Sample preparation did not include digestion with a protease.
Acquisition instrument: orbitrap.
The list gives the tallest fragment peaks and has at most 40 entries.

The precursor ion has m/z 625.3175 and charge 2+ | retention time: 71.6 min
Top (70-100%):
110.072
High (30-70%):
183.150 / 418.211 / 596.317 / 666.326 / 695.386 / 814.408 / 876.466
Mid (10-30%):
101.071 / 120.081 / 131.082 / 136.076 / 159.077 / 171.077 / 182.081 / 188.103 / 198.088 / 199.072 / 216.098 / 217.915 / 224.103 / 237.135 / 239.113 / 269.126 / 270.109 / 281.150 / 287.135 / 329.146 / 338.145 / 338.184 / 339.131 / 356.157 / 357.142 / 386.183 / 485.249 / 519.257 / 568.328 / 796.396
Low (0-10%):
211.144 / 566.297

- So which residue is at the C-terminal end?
  Tyrosine [Y].

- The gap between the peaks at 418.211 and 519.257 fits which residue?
  The gap equals 101.046 and corresponds to threonine (T), which has a residue mass of 101.048.

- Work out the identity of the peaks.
  y1 = 182.081 | y2 = 281.150 | y3 = 418.211 | y4 = 519.257 | y5 = 666.326 | y7 = 876.466 | b2 = 216.098 | b3 = 287.135 | b2-H2O = 198.088 | b2-NH3 = 199.072 | b3-H2O = 269.126 | b3-NH3 = 270.109 | b4-H2O = 356.157 | b4-NH3 = 357.142 | b6-H2O = 566.297 | b8-H2O = 814.408 | a1 = 101.071 | a2 = 188.103 | SA-CO internal = 131.082 | SA internal = 159.077 | PI-CO internal = 183.150 | PI internal = 211.144 | HV internal = 237.135 | TH internal = 239.113 | THV internal = 338.184 | FTH internal = 386.183 | FTHV internal = 485.249 | PIFTH internal = 596.317 | PIFTHV internal = 695.386 | imm(H) = 110.072 | imm(F) = 120.081 | imm(Y) = 136.076

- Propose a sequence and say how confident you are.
  QSASPIFTHVY (secure, 99%)

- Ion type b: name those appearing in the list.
  b2 and b3.